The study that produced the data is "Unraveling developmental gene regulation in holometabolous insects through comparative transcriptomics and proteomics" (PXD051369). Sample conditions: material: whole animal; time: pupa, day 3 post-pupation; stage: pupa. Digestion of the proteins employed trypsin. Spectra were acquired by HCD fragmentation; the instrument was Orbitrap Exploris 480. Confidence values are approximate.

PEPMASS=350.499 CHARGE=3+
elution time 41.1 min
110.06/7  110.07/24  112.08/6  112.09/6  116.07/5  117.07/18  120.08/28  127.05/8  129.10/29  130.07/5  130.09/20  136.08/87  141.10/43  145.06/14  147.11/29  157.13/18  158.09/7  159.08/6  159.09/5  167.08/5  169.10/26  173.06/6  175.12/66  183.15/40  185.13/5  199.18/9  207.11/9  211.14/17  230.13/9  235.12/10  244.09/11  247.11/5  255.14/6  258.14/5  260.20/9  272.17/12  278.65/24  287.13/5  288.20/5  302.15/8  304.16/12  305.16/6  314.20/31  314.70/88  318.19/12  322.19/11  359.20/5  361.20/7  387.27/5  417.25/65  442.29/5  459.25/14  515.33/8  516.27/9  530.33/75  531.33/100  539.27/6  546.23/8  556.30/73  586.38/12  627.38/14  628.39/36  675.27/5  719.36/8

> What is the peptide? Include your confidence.
SGDAYPHFR (confidence 99%)

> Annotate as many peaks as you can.
110.07 (imm. H), 112.09 (imm. R-NH3), 117.07 (a2+), 120.08 (imm. F), 127.05 (b2-H2O+), 136.08 (imm. Y), 145.06 (b2+), 158.09 (y1-NH3+), 175.12 (y1+), 230.13 (y3++), 244.09 (int. GDA), 278.65 (y4++), 305.16 (y2-NH3+), 322.19 (y2+), 459.25 (y3+), 539.27 (y4-NH3+), 556.30 (y4+), 719.36 (y5+)